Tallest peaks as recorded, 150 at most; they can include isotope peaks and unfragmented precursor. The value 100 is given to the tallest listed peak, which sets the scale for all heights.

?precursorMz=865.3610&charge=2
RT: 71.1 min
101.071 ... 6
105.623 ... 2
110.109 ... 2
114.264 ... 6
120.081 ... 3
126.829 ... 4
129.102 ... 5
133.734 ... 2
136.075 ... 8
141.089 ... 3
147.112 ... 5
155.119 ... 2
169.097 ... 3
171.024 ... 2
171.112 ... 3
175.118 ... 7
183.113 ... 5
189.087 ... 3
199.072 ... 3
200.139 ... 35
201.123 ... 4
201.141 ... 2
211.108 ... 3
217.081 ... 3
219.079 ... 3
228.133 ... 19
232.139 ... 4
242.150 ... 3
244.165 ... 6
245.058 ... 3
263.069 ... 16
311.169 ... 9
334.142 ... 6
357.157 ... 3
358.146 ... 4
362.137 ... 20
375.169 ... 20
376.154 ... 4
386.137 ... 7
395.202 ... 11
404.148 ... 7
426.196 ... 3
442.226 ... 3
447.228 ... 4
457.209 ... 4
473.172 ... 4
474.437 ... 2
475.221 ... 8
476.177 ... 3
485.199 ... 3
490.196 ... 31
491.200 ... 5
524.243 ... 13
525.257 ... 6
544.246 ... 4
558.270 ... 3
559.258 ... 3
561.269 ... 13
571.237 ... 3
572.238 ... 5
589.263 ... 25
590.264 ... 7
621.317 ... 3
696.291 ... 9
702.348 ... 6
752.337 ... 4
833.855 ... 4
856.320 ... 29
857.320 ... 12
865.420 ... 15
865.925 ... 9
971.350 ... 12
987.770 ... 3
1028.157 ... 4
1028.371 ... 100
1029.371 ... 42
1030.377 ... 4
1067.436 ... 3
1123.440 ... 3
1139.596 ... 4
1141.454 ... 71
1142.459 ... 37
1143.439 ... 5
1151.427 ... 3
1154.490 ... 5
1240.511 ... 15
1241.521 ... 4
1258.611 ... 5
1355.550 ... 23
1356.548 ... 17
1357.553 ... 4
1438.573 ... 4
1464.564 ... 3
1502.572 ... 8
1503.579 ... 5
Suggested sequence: NLM(ox)DVIGDC(cam)GDEYRG
Confidence: 0.99
Modifications: oxidation on M3 and carbamidomethylation on C9
Precursor mass error: -0.5 ppm
Share of listed intensity explained: 74%
Backbone bonds with an ion: 11 of 14
Neutral mass: 1728.707 Da
Annotated peaks:
immonium Y	136.075
internal-IG	171.112
a2	200.139
a2 iso1	201.141
b2-NH3	211.108
b2	228.133
y2	232.139
internal-M(ox)D	263.069
b3-CH4SO	311.169
b3-H2O	357.157
b3-NH3	358.146
internal-M(ox)DV	362.137
b3	375.169
internal-LM(ox)D	376.154
y3	395.202
b4-CH4SO	426.196
b4-NH3	473.172
internal-LM(ox)DV	475.221
b4	490.196
b4 iso1	491.200
y4	524.243
a5	561.269
y10++	571.237
b5-NH3	572.238
b5	589.263
b5 iso1	590.264
y6	696.291
b6	702.348
y7	856.320
y7 iso1	857.320
y8	971.350
y9	1028.371
y9 iso1	1029.371
y9 iso2	1030.377
y10-H2O	1123.440
y10	1141.454
y10 iso1	1142.459
y12	1355.550
y12 iso1	1356.548
y12 iso2	1357.553
y13	1502.572
y13 iso1	1503.579

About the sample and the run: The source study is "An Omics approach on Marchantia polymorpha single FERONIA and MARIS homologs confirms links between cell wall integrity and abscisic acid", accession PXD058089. Organism(s): Marchantia polymorpha. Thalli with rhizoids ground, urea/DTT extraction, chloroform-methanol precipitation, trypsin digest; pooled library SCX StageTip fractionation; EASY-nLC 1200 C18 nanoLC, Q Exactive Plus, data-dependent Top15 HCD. Sample conditions: run type: fraction series; material: thallus with rhizoids; pooled conditions: Tak-1, Tak-2, Mpfer-1, Mpmri-1; extract: strong cation exchange fractionation; fraction: SCX fraction 5. Proteins were proteolysed with trypsin. Measured on Q Exactive Plus (HCD).